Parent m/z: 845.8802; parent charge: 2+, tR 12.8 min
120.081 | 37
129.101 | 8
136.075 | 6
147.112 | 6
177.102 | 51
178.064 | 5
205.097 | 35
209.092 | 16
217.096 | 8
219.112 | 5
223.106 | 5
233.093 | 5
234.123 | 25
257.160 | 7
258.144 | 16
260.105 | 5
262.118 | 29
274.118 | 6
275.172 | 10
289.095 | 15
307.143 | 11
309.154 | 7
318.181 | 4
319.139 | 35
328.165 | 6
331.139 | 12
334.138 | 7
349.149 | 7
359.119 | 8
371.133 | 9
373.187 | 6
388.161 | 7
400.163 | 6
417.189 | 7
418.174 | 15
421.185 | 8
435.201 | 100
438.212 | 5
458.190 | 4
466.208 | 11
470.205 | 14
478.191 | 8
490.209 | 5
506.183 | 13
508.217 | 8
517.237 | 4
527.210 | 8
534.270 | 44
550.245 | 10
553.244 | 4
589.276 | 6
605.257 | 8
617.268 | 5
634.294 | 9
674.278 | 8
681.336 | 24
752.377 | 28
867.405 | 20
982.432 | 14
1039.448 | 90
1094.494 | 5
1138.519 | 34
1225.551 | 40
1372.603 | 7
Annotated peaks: 120.081 is imm. F, 129.101 is y1-18, 147.112 is y1, 177.102 is a2, 205.097 is b2, 219.112 is internal-AF, 234.123 is internal-FN-28, 257.160 is y2-18, 258.144 is y2-17, 260.105 is internal-VC(cam), 262.118 is internal-FN, 275.172 is y2, 289.095 is internal-C(cam)Q, 318.181 is internal-AFV, 319.139 is b3, 331.139 is internal-NFS-18, 334.138 is internal-DAF, 349.149 is internal-NFS, 359.119 is internal-GDDA, 417.189 is y3-18, 418.174 is y3-17, 435.201 is y3, 438.212 is a4, 466.208 is b4, 517.237 is y4-17, 534.270 is y4, 553.244 is b5, 634.294 is b6-18, 681.336 is y5, 752.377 is y6, 867.405 is y7, 982.432 is y8, 1039.448 is y9, 1138.519 is y10, 1225.551 is y11, 1372.603 is y12
Candidate: GFNFSVGDDAFVC(cam)QK - 99%
Mods: carbamidomethylation on C13
Elemental formula: C75H107N19O24S
Mass error: +0.1 ppm
Explained intensity: 79%
Backbone bonds with an ion: 13 of 14
Order not shown by the fragments: G1-F2

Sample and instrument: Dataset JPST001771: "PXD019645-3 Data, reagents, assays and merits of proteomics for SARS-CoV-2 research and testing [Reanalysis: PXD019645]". Conditions of this sample: material: cells. The digest was prepared with trypsin. Instrument: Orbitrap Fusion Lumos.